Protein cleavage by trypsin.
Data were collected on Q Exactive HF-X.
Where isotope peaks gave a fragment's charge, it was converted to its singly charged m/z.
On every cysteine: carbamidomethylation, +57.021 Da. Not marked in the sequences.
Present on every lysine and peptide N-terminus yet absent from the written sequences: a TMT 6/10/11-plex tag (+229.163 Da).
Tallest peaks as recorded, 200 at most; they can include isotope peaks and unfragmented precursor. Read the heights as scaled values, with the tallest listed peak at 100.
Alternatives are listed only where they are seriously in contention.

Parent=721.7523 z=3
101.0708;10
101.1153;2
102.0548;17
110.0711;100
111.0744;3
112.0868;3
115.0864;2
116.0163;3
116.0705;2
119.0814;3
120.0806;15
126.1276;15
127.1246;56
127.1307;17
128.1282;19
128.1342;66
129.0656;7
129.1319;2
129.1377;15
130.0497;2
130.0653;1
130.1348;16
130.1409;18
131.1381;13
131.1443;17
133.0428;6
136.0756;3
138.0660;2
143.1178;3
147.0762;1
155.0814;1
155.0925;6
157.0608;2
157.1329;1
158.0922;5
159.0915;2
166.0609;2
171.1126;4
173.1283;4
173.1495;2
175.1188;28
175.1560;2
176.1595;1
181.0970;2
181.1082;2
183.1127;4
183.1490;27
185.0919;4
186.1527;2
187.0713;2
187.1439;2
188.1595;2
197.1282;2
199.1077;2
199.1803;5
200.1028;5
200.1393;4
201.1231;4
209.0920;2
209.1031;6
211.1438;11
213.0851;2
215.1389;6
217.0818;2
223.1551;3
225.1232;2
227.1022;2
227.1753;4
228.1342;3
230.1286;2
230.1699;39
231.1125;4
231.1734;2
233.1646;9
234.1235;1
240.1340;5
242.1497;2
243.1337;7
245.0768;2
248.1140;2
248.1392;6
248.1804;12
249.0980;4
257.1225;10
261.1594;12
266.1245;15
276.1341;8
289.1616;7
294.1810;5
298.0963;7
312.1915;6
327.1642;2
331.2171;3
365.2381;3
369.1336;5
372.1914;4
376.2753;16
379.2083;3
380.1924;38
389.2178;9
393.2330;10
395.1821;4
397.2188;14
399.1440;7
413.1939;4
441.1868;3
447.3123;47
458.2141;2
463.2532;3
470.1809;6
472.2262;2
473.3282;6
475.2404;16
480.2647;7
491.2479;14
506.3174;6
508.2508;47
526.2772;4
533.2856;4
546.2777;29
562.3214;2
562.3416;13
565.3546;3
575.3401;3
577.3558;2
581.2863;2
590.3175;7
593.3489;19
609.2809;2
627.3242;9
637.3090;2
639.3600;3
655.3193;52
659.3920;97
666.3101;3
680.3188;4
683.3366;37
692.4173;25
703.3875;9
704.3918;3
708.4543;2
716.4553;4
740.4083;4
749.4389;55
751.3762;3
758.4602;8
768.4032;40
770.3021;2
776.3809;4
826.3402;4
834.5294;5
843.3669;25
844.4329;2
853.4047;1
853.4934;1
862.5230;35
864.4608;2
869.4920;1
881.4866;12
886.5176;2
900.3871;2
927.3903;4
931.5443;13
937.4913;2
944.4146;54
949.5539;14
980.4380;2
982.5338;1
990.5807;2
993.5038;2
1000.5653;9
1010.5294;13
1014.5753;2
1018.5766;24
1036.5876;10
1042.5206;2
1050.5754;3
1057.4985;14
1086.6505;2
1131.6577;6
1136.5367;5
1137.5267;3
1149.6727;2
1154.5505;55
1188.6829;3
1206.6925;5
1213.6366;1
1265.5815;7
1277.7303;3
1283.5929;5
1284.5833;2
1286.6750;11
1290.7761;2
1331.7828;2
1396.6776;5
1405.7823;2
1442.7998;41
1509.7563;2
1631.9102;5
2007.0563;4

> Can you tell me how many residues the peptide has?
Number of residues: 17.

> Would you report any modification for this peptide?
Nope.

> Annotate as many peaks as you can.
* 376.2753 = y1 +K
* 447.3123 = y2 +A
* 562.3416 = y3 +D
* 659.3920 = y4 +P
* 758.4602 = y5 +V
* 886.5176 = y6 +Q
* 1014.5753 = y8 +GA
* 393.2330 = b1 +Y
* 480.2647 = b2 +S
* 593.3489 = b3 +I
* 692.4173 = b4 +V
* 749.4389 = b5 +G
* 862.5230 = b6 +L
* 949.5539 = b7 +S
* 1036.5876 = b8 +S
* 1149.6727 = b9 +L
* 1206.6925 = b10 +G
* 1277.7303 = b11 +A
* 1405.7823 = b12 +Q
* 869.4920 = y6-NH3
* 575.3401 = b3-H2O
* 931.5443 = b7-H2O
* 1018.5766 = b8-H2O
* 1131.6577 = b9-H2O
* 1188.6829 = b10-H2O
* 365.2381 = a1
* 565.3546 = a3
* 834.5294 = a6
* 242.1497 = int(LGA)
* 257.1225 = int(GAQ)
* 101.0708 = Q immonium
* 136.0756 = Y immonium
* 230.1699 = intact tag
* 126.1276 = reporter ion
* 127.1246 = reporter ion
* 127.1307 = reporter ion
* 128.1282 = reporter ion
* 128.1342 = reporter ion
* 129.1319 = reporter ion
* 129.1377 = reporter ion
* 130.1348 = reporter ion
* 130.1409 = reporter ion
* 131.1381 = reporter ion
* 131.1443 = reporter ion
* 231.1734 = intact tag isotope

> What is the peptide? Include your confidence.
YSIVGLSSLGAQVPDAK
How sure: confident, 99%

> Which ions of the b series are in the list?
b1, b2, b3, b4, b5, b6, b7, b8, b9, b10, b11 and b12.

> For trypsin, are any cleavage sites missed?
No missed sites.

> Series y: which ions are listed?
y1, y2, y3, y4, y5, y6 and y8.